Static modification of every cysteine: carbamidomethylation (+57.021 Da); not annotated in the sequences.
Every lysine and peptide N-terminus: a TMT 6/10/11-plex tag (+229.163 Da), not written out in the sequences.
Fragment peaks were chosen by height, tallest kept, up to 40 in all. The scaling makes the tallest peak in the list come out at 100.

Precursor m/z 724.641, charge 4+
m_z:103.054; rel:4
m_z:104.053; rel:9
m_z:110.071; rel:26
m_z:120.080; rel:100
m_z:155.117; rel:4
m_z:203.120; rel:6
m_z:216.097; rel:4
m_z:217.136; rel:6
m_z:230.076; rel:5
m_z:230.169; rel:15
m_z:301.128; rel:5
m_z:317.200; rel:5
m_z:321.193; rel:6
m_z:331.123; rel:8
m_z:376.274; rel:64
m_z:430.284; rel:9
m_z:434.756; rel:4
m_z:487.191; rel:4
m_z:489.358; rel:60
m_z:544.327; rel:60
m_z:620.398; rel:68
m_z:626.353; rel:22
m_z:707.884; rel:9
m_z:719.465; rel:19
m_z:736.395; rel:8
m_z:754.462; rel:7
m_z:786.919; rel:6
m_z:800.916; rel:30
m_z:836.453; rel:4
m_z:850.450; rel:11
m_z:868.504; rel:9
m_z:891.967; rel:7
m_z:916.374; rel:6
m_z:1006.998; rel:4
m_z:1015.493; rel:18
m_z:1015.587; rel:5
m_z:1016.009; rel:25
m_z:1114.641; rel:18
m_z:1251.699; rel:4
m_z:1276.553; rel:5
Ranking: {"SINPLGGFVHYGEVTNDFVMLK": "high, 99%"}
PTMs: only the fixed ones; Chemical formula: C128[13C]8H209N29[15N]2O36S; Observed mass: 2894.535 Da; Order not shown by the fragments: P4-L5, F8-V9, T15-F18
Annotated peaks:
104.053,immonium M
110.071,immonium H
120.080,immonium F
216.097,int(TN)
230.076,int(ND)
230.169,tag ion
301.128,int(HY)
317.200,b1
331.123,int(TND)
376.274,y1
430.284,b2
487.191,int(HYGE)
489.358,y2
544.327,b3
620.398,y3
626.353,b10^2+
707.884,b11^2+
719.465,y4
736.395,b12^2+
754.462,b5
800.916,b13^2+
850.450,b14^2+
868.504,b7
891.967,b15-18^2+
1006.998,b17-17^2+
1114.641,b9
1251.699,b10

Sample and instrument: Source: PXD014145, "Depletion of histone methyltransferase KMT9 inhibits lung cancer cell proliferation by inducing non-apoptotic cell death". The sample was sourced from Homo sapiens. Experimental condition: strain: A549; material: cells; time: 3 days after transfection; medium: DMEM with 10% fetal calf serum; mixed conditions: siControl and siKMT9alpha knock-down, 4 replicates each. The digesting enzyme was trypsin. Mass spectrometer: Q Exactive. Fragmentation method: HCD.